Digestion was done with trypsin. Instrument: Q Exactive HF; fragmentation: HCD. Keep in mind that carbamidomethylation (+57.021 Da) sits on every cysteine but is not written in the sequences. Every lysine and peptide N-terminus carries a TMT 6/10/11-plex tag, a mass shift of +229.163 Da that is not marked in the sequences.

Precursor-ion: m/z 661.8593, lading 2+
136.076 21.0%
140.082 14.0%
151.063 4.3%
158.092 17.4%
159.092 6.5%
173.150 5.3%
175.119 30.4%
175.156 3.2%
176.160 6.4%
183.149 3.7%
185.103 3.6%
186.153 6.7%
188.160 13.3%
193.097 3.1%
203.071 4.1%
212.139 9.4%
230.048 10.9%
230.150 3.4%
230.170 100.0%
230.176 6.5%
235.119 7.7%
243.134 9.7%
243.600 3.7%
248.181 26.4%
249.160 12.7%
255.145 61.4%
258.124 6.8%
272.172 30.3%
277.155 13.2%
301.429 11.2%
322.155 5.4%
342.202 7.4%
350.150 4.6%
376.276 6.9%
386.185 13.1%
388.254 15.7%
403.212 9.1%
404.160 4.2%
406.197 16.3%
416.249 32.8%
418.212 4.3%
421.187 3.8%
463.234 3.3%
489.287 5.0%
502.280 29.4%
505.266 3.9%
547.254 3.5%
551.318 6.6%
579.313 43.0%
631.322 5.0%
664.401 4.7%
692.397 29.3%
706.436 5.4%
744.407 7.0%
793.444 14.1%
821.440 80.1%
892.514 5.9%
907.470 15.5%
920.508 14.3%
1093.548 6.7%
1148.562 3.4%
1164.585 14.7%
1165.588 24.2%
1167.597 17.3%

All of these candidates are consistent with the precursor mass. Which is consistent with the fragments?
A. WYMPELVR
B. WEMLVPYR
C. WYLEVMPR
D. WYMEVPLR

Answer: C
Number of matched b and y ions: 5 for A, 3 for B, 12 for C and 5 for D.

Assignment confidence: firm, 99%
Ion assignments: y1 (175.119) | y2 (272.172) | y3 (403.212) | y4 (502.280) | y5 (631.322) | y6 (744.407) | y7 (907.470) | b1 (416.249) | b2 (579.313) | b3 (692.397) | b4 (821.440) | b5 (920.508) | y1-NH3 (158.092) | y2-NH3 (255.145) | y3-NH3 (386.185) | y4-NH3++ (243.134) | a1 (388.254) | a2 (551.318) | a3 (664.401) | a4 (793.444) | a5 (892.514) | int(YL-CO) (249.160) | int(YL) (277.155) | int(LEV) (342.202) | int(YLE) (406.197) | int(YLEV) (505.266) | imm(Y) (136.076) | imm(W) (159.092) | cleaved tag (230.170)